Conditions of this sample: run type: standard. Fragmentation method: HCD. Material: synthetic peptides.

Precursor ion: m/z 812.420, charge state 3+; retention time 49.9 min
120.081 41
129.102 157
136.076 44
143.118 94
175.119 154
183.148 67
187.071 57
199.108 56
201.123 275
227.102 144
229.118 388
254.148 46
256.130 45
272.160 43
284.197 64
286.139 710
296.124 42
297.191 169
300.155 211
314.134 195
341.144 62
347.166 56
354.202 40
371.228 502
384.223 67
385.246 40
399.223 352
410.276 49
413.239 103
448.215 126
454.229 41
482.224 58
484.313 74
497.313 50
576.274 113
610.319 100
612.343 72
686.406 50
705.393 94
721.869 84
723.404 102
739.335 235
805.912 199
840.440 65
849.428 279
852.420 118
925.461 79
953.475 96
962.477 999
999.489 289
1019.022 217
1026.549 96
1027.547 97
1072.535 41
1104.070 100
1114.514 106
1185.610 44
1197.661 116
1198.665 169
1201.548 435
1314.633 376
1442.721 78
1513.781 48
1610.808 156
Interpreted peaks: y17²⁺ (962.477), b3 (286.139), a4 (371.228), y10 (1201.548), b2 (229.118), y11 (1314.633), b4 (399.223), y8 (999.489), y15²⁺ (849.428), a2 (201.123), y6 (739.335), y18²⁺ (1019.022), internal EGI (300.155), y14²⁺ (805.912), internal PES (314.134), internal PAK (297.191), y14 (1610.808), y1 (175.119), internal PE (227.102), y4 (448.215), y7 (852.420), y5 (576.274), y9 (1114.514), internal EGII (413.239), internal PESPAK (610.319), y20²⁺ (1104.070), y17-H2O²⁺ (953.475), y12²⁺ (721.869), y12 (1442.721), internal SPAK (384.223), b16-NH3²⁺ (840.440), internal GII (284.197), internal PESPA (482.224), internal EG (187.071), internal PE-CO (199.108), y3 (347.166), internal PAKL (410.276), internal SPA (256.130), imm Y (136.076), internal PES-H2O (296.124), imm F (120.081)
Putative peptide: VEGIIPESPAKLSDFLYQTGDR
Confidence in the match: 99%
Modifications: none
Elemental formula: C109H171N27O36
Bond coverage: 17 of 21
Residues the ladder does not order: V1-E2, P6-E7, P9-A10, G20-D21